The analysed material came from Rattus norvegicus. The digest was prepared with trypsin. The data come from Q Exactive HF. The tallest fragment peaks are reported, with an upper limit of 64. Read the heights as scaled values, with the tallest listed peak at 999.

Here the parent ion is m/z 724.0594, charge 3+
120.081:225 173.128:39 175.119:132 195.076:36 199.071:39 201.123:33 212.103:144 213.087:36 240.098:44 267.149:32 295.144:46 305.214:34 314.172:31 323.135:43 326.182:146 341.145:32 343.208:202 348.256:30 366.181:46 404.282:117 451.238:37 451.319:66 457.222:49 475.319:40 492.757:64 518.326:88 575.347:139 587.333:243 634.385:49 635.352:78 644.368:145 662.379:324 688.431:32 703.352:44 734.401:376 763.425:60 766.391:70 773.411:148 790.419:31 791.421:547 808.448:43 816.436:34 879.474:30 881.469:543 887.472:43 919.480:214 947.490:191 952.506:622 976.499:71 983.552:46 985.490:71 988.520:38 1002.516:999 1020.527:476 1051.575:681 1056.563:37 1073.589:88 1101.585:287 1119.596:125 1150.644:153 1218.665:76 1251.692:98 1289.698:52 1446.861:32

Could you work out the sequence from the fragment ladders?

The precursor's neutral mass is 2169.156 Da, given m/z 724.0594 and charge 3+.

y ions, from the C-terminus, starting at water plus a proton (19.018):
y1 175.119: +156.101 = R
y3 343.208: +168.089 = a gap consistent with A + P
y5 587.333: +244.125 = a gap consistent with F + P, or L/I + M
y6 734.401: +147.068 = F
y7 881.469: +147.068 = F
y8 952.506: +71.037 = A
y9 1051.575: +99.069 = V
y10 1150.644: +99.069 = V
y11 1251.692: +101.048 = T
Last y ion to whole peptide (MH+): 918.47 = a stretch of undetermined residues

b series, reading in from the N-terminus, initial value a proton (1.007):
b1 404.282: +403.275 = V with the terminal +304.21
b2 518.326: +114.044 = N
b3 575.347: +57.021 = G
b4 662.379: +87.032 = S
b5 791.421: +129.042 = E
b6 919.480: +128.059 = Q
b7 1020.527: +101.047 = T
b8 1119.596: +99.069 = V
b9 1218.665: +99.069 = V
b10 1289.698: +71.033 = A

The steps fix (+304.21)-VNGSEQTVVAFF{244.125}{168.089}R, where a mass stands for residues that they leave open.

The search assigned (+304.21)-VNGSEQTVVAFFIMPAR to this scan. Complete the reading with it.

- IM: calculated 244.125, observed 244.125
- PA: calculated 168.090, observed 168.089
Total: 2169.158 Da calculated, 2169.156 Da from the precursor.

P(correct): 99%
Annotation: imm. F at 120.081; internal TV-CO at 173.128; y1 at 175.119; internal TV at 201.123; internal FF-CO at 267.149; internal FF at 295.144; tag ion at 305.214; y3-NH3 at 326.182; y3 at 343.208; internal AFF at 366.181; b1 at 404.282; y4-NH3 at 457.222; b2 at 518.326; b3 at 575.347; y5 at 587.333; a4 at 634.385; b4-H2O at 644.368; b4 at 662.379; y6 at 734.401; a5 at 763.425; b5-H2O at 773.411; b5 at 791.421; y7 at 881.469; b6 at 919.480; y8 at 952.506; b7-H2O at 1002.516; b7 at 1020.527; y9 at 1051.575; b8-H2O at 1101.585; b8 at 1119.596; y10 at 1150.644; b9 at 1218.665; y11 at 1251.692; b10 at 1289.698